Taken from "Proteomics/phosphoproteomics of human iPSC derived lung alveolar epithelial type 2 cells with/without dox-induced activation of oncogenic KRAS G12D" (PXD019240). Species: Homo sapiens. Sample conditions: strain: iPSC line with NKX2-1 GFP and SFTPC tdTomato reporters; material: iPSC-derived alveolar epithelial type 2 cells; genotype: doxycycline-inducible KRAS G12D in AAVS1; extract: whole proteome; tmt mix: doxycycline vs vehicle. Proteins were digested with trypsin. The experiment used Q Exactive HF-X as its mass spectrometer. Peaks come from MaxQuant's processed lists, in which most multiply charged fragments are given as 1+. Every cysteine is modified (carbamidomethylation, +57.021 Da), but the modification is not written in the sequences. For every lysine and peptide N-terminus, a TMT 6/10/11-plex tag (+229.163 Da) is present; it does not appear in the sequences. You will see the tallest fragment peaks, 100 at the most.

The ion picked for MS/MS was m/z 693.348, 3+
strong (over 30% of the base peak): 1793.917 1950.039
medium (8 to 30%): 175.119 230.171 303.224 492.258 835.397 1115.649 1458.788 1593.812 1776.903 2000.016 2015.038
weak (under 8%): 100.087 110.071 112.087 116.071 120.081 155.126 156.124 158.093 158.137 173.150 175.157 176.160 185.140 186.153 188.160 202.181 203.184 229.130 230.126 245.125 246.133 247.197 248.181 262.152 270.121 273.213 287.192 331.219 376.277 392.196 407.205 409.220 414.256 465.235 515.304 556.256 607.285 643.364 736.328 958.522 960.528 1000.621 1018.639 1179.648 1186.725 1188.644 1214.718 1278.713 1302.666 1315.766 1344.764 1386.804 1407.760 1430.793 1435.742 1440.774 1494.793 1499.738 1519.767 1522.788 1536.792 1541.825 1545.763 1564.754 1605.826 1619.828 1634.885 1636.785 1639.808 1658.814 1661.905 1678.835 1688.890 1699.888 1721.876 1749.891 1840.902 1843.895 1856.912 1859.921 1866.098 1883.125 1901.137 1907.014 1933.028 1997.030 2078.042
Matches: {"TM[Oxidation]TQKDVEDM[Oxidation]FSR": 0.90}
PTMs: oxidation on M2 and oxidation on M10; Molecular formula: C81[13C]8H146N20[15N]2O30S2; Explained intensity: 36%; Cleavages seen: 9 of 12; Precursor neutral mass: 2077.022 Da; Residues the ladder does not order: M2-T3, Q4-D6
Explained peaks: 112.09 = R-NH3 immonium, 120.08 = F immonium, 158.09 = y1-NH3, 175.12 = y1, 230.17 = tag ion, 245.13 = y2-NH3, 262.15 = y2, 270.12 = y4-NH3^2, 303.22 = a1, 331.22 = b1, 392.20 = y3-NH3, 409.22 = y3, 414.26 = b2-CH4SO, 492.26 = y4-CH4SO, 515.30 = b3-CH4SO, 556.26 = y4, 607.29 = y5-CH4SO, 643.36 = b4-CH4SO, 736.33 = y6-CH4SO, 835.40 = y7-CH4SO, 1000.62 = b5-CH4SO, 1115.65 = b6-CH4SO, 1179.65 = b6, 1214.72 = b7-CH4SO, 1278.71 = b7, 1407.76 = b8, 1435.74 = y10-CH4SO, 1458.79 = b9-CH4SO, 1494.79 = a9, 1499.74 = y10, 1522.79 = b9, 1536.79 = y11-CH4SO, 1605.83 = b10-CH4SO, 2078.04 = precursor